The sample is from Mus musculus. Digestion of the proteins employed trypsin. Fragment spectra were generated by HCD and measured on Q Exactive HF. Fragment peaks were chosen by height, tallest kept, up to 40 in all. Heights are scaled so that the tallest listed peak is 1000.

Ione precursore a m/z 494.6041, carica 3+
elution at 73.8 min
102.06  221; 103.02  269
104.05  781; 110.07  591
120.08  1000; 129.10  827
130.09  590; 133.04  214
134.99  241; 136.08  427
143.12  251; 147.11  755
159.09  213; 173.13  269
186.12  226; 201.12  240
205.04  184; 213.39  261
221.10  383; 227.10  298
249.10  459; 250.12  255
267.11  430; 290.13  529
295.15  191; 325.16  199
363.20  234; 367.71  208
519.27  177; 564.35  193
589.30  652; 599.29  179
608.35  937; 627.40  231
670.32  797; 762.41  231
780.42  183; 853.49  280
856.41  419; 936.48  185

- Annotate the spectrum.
  147.11 [y1 +K]; 250.12 [y2 +C]; 363.20 [y3 +L]; 589.30 [y5 +PE]; 295.15 [y5++]; 608.35 [y10++]; 267.11 [b2 +EH]; 129.10 [y1-H2O]; 130.09 [y1-NH3]; 249.10 [b2-H2O]; 325.16 [b5-H2O++]; 762.41 [b6-H2O]; 102.06 [a1]; 227.10 [internal-PE]; 627.40 [internal-PRFLI]; 110.07 [H immonium]; 120.08 [F immonium]

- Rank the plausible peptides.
  EHPRFLIPELCK [confident]